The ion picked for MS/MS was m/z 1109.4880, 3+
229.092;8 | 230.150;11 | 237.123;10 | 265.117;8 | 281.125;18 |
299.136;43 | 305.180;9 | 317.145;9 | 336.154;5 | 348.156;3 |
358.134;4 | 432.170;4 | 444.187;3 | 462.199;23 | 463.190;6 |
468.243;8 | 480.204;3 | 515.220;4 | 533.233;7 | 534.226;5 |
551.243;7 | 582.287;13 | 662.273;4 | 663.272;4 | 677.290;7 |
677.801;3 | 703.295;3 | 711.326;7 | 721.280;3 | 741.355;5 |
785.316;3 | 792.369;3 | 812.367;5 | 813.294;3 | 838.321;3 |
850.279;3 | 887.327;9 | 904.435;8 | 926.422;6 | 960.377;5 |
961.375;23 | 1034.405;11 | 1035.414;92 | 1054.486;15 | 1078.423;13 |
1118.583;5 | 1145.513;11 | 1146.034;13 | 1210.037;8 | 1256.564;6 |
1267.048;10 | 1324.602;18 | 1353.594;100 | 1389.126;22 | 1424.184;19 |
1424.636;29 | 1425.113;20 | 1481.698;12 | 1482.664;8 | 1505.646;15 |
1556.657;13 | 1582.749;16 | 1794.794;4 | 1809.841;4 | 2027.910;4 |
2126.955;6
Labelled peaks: 305.180 = y3, 468.243 = y4, 582.287 = y5, 711.326 = y6, 812.367 = y7, 926.422 = y8, 1054.486 = y9, 1256.564 = y11, 1353.594 = y12, 677.290 = y12²⁺, 1481.698 = y13, 741.355 = y13²⁺, 1582.749 = y14, 1809.841 = y16, 2126.955 = y19, 1145.513 = y20²⁺, 1210.037 = y21²⁺, 1267.048 = y22²⁺, 1505.646 = y26²⁺, 317.145 = b3, 480.204 = b4, 551.243 = b5, 230.150 = y2-H2O, 299.136 = b3-H2O, 462.199 = b4-H2O, 463.190 = b4-NH3, 533.233 = b5-H2O, 534.226 = b5-NH3, 662.273 = b6-H2O, 663.272 = b6-NH3, 229.092 = internal-NN, 237.123 = internal-TY-CO, 265.117 = internal-TY, 336.154 = internal-TYA, 358.134 = internal-ENN, 432.170 = internal-TSEN
Proposed peptide: NTTYAENNEYTSENITKPSDQNTENYGTK (prob. 0.99)
Modifications: none
Molecular formula: C138H208N38O58
Calculated mass: 3325.4495 Da
Precursor mass error: -2.2 ppm
Share of listed intensity explained: 53%
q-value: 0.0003
Organism: Plasmodium falciparum
Measured neutral mass: 3325.442 Da

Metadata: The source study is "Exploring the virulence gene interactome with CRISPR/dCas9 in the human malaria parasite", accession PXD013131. The origin of the sample is Plasmodium falciparum 3D7. Conditions of this sample: strain: 3D7. The protease used was trypsin. Fragmentation by HCD; spectra measured on Q Exactive HF-X.